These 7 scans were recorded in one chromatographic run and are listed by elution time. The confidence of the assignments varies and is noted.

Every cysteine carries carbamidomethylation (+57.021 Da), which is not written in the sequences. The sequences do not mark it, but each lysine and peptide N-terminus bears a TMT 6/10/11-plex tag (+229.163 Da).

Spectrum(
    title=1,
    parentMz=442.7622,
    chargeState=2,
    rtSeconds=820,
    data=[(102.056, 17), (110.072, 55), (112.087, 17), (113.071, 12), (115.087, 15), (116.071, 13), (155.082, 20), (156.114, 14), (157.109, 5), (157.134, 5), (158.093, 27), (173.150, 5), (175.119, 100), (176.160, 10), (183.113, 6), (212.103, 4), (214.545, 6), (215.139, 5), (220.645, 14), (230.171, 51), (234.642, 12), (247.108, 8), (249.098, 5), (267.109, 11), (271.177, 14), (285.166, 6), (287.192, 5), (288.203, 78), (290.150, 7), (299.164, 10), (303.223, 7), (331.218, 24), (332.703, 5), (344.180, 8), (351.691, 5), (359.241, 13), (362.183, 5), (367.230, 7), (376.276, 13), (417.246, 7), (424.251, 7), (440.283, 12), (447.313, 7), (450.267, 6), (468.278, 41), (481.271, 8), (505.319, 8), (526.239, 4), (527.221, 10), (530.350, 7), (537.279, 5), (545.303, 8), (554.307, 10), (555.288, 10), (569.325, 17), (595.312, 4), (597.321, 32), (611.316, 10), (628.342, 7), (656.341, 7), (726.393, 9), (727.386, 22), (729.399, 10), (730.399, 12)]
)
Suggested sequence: no peptide assigned
Observed mass: 883.510 Da

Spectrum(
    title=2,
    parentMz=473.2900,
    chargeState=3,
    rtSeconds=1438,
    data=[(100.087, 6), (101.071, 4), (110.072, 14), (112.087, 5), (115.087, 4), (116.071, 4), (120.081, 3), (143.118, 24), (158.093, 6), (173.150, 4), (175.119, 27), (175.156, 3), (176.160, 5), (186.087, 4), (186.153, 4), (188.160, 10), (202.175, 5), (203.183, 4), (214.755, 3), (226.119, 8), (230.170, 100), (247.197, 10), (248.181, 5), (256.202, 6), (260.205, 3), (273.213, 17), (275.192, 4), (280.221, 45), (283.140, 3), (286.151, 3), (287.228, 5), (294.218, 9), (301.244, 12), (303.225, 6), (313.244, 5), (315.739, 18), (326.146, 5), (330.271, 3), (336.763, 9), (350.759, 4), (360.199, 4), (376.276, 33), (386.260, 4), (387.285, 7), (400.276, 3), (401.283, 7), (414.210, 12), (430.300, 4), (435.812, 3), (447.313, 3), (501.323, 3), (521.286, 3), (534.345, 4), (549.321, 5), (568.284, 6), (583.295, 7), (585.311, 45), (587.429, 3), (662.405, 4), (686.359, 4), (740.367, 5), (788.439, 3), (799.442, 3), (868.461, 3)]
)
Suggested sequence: unassigned
Observed mass: 1416.848 Da

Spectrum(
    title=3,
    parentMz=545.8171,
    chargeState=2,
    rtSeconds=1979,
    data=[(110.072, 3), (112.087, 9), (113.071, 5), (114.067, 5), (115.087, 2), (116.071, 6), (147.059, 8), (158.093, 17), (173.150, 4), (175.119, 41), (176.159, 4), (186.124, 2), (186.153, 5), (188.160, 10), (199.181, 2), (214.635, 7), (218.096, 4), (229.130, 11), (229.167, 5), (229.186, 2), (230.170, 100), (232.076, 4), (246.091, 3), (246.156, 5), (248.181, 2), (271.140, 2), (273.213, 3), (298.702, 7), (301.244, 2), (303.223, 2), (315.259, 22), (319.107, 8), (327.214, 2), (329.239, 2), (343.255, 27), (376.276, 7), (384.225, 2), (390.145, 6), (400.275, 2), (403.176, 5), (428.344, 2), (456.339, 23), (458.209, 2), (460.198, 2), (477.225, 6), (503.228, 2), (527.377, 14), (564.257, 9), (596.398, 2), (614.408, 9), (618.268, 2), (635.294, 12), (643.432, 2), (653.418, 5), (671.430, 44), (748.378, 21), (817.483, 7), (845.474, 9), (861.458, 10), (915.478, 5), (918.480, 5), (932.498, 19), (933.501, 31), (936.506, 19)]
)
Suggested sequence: unknown
Observed mass: 1089.620 Da

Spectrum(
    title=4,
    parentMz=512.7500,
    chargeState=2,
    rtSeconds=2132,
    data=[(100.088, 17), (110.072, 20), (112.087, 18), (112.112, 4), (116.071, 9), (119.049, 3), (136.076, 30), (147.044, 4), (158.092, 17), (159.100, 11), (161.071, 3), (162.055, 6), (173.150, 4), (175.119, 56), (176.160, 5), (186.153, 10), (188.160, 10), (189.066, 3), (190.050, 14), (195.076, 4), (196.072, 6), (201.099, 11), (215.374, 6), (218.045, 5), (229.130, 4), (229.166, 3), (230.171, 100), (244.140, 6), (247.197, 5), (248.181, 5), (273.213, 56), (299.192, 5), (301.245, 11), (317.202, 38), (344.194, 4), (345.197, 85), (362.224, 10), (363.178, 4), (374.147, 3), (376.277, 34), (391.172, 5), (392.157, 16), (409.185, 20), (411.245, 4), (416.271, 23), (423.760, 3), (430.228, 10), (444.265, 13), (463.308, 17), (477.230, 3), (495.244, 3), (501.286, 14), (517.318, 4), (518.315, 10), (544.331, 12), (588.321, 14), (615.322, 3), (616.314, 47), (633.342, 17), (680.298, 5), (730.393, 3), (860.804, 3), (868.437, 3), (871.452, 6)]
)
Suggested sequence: unknown
Observed mass: 1023.485 Da

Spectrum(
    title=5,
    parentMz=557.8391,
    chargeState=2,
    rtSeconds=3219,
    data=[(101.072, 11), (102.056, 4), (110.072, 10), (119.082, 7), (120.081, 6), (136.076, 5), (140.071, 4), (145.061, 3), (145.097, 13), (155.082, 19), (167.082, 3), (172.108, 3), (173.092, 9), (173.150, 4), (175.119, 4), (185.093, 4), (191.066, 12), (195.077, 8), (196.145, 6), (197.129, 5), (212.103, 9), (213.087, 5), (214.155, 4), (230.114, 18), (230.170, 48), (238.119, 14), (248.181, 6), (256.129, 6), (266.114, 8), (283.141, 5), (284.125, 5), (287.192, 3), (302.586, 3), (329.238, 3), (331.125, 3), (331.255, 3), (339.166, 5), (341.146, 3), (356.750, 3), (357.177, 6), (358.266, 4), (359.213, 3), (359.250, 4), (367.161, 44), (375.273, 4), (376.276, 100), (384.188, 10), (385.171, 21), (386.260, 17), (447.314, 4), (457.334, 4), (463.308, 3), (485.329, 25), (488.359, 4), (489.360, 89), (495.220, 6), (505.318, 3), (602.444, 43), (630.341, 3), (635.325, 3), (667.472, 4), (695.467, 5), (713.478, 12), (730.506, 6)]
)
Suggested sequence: unknown
Observed mass: 1113.664 Da

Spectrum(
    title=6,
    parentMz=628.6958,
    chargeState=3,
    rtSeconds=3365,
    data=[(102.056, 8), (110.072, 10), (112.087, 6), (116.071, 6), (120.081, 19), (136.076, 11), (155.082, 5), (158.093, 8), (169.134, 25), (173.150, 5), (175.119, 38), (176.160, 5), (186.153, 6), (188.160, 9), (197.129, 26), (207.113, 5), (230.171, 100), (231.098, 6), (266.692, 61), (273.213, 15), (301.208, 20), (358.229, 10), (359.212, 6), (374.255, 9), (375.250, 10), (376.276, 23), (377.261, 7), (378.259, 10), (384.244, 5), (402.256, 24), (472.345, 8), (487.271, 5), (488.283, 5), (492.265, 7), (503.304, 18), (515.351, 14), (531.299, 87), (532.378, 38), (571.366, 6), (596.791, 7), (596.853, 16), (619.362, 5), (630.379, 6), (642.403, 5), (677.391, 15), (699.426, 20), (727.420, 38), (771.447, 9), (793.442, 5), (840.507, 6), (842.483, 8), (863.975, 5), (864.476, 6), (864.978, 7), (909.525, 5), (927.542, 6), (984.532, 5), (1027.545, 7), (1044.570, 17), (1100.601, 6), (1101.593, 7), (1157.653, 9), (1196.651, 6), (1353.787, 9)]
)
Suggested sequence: none found
Observed mass: 1883.066 Da

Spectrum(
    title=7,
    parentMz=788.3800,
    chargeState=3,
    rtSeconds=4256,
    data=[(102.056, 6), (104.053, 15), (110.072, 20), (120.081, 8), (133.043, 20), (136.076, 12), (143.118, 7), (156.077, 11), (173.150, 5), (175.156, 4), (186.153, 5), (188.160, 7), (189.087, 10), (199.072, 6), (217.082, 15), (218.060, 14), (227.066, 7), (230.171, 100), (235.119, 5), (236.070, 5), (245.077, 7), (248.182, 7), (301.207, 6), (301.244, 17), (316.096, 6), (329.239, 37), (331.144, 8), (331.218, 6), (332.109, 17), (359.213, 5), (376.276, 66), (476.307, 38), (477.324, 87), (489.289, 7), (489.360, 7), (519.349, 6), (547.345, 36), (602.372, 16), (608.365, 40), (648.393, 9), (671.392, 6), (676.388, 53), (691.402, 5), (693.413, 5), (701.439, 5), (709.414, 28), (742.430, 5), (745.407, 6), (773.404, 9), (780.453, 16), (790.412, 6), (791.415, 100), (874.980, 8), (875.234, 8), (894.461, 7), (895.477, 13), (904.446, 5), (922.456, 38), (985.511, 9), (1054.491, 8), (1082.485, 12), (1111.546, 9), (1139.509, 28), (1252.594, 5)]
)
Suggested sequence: not identified
Observed mass: 2362.118 Da

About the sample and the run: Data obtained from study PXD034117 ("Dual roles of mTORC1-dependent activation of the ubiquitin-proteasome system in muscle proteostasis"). Sample source (organism): Mus musculus. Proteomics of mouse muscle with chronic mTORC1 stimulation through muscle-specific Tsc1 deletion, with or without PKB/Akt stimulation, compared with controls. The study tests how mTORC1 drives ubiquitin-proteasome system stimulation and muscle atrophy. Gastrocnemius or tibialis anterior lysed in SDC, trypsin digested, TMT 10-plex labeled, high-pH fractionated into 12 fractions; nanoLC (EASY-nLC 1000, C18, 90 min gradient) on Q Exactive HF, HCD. Proteolysis was carried out with trypsin. The peptides were measured on Q Exactive HF.